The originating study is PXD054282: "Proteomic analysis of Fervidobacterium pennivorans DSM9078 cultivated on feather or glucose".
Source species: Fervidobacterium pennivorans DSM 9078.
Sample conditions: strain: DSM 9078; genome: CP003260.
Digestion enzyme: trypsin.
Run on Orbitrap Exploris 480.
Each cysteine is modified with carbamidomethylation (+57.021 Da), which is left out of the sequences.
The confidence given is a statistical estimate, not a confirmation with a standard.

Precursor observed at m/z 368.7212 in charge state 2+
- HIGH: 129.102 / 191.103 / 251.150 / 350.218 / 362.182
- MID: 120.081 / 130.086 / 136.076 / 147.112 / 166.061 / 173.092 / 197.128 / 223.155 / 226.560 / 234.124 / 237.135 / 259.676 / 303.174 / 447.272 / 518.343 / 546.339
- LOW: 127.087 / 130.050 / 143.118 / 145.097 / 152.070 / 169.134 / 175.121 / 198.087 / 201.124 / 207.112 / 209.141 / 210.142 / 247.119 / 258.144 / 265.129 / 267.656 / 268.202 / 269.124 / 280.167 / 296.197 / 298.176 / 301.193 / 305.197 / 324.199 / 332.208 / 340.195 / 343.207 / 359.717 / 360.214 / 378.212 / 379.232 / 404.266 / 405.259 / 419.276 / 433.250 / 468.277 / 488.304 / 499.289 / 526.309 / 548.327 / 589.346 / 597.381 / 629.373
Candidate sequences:
1. LHVPVTA (confidence 0.90)
Mods: none
Molecular formula: C34H57N9O9
Monoisotopic mass: 735.4279 Da
Intensity explained: 62%
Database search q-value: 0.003
From protein: DUF4438 domain-containing protein (Ferpe_0637, H9UB73)
Position in protein: 178-184
Species: Fervidobacterium pennivorans
Cleavage: one end was not made by the enzyme
Order not shown by the fragments: L1-H2
Peak annotations:
350.218: b3
251.150: b2
191.103: y2
546.339: b5
173.092: y2-H2O
303.174: y6-H2O(2+)
197.128: internal VP
447.272: b4
237.135: internal HV
223.155: a2
518.343: a5
169.134: internal VP-CO
296.197: internal VPV
359.717: prec-H2O(2+)
298.176: internal PVT
280.167: internal PVT-H2O
209.141: internal HV-CO
324.199: b6(2+)
629.373: b6-H2O
201.124: internal VT
332.208: b3-H2O
468.277: y5-H2O
419.276: a4